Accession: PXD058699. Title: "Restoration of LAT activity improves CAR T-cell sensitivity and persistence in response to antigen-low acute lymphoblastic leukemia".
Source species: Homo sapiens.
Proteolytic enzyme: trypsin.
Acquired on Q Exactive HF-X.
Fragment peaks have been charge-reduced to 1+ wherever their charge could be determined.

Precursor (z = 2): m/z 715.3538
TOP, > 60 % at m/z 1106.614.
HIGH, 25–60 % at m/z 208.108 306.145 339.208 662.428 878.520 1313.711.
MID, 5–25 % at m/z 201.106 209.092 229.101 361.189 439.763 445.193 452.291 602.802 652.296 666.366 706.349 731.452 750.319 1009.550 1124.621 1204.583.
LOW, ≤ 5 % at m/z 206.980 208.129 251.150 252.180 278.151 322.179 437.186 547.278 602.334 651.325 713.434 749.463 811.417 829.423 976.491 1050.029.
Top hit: QPPMFS(+79.97)PLISAR(+6.02) (confidence 99%)
Share of listed intensity explained: 84%; Organism: Homo sapiens; Stretches of unproven order: P3-M4, P7-L8, A11-R12
Matched peaks: 201.106 is internal-PM-CO, 208.108 is b2-H2O, 209.092 is b2-NH3, 229.101 is internal-PM, 252.180 is y2, 306.145 is b3-NH3, 322.179 is y3-NH3, 339.208 is y3, 437.186 is b4-NH3, 439.763 is y8-H3PO4++, 452.291 is y4, 602.334 is y11-H3PO4++, 602.802 is y10++, 651.325 is y11++, 662.428 is y6, 666.366 is parent-H3PO4++, 706.349 is parent-H2O++, 731.452 is y7-H3PO4, 811.417 is y7-H2O, 829.423 is y7, 878.520 is y8-H3PO4, 976.491 is y8, 1009.550 is y9-H3PO4, 1106.614 is y10-H3PO4, 1204.583 is y10